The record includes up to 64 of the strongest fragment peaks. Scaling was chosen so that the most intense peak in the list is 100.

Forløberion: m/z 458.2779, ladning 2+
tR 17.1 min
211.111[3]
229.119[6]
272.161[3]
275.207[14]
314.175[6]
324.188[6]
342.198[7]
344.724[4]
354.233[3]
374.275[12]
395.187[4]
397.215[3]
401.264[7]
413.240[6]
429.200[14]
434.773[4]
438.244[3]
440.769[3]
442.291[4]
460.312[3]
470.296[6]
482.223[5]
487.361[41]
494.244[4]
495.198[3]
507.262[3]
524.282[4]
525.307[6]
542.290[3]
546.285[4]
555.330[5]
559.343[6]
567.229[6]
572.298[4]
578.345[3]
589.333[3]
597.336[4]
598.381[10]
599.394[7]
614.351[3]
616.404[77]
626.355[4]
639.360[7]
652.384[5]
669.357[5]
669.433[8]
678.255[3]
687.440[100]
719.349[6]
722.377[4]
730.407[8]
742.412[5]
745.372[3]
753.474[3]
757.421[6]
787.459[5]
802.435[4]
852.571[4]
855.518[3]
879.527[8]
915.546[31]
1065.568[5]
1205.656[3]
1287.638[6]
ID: [Formyl]-SLAEIVKK (85%)
Mods: formylation on the N-terminus
Calculated mass: 914.5437 Da
Error: -2.7 ppm
Bond coverage: 5 of 7
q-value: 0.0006
Protein: V-type proton ATPase subunit C 1 (Atp6v1c1, Q9Z1G3)
Protein positions: 165-172
Precursor neutral mass: 914.541 Da
Fragment annotation: 275.207 = y(2), 374.275 = y(3), 487.361 = y(4), 616.404 = y(5), 687.440 = y(6), 229.119 = b(2), 429.200 = b(4), 542.290 = b(5), 669.433 = y(6)-H2O, 211.111 = b(2)-H2O, 272.161 = a(3), 413.240 = internal-AEIV, 470.296 = internal-EIVK

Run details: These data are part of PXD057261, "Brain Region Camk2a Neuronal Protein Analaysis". Species of origin: Mus musculus. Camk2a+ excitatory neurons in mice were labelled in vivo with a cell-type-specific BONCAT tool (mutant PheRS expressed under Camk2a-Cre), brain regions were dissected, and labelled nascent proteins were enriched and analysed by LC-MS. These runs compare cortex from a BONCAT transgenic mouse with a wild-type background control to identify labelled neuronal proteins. Conditions of this sample: extract: BONCAT-labelled protein enrichment (DBCO beads). Proteins were digested with trypsin. Mass spectrometer used: timsTOF Pro.